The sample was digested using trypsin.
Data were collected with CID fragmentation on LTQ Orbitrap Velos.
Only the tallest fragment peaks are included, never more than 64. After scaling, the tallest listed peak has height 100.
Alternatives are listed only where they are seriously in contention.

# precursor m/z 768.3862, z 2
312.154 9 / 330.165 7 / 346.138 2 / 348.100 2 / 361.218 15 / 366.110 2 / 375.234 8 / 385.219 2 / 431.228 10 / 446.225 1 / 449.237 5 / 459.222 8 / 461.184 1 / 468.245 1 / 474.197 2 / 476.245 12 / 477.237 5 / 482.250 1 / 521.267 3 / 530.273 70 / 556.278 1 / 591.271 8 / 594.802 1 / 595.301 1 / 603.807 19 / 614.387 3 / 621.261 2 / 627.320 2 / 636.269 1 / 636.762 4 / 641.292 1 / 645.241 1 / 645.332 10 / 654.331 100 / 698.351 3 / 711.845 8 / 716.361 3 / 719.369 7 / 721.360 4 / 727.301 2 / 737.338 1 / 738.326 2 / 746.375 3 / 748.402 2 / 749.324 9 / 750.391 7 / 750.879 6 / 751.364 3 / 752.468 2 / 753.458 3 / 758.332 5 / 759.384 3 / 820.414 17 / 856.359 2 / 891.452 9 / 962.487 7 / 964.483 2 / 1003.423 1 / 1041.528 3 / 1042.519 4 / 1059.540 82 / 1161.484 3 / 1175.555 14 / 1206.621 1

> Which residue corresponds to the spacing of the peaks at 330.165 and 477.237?
It works out to 147.072, which fits phenylalanine (F) (residue mass 147.068).

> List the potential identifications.
IDTFPAATKDDVSR (prob. 0.99)

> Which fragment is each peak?
312.154 (b3-H2O); 330.165 (b3); 361.218 (y3); 446.225 (y8(2+)); 449.237 (a4); 459.222 (b4-H2O); 476.245 (y4); 477.237 (b4); 521.267 (y10-H2O(2+)); 530.273 (y10(2+)); 556.278 (b5-H2O); 591.271 (y5); 594.802 (y11-H2O(2+)); 595.301 (y11-H2O(2+) isotope); 603.807 (y11(2+)); 654.331 (y12(2+)); 698.351 (b7-H2O); 711.845 (y13(2+)); 716.361 (b7); 719.369 (y6); 759.384 (parent-H2O(2+)); 820.414 (y7); 891.452 (y8); 962.487 (y9); 1041.528 (y10-H2O); 1042.519 (b10-H2O); 1059.540 (y10); 1175.555 (b11)

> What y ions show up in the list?
y3, y4, y5, y6, y7, y8, y9, y10, y11, y12 and y13.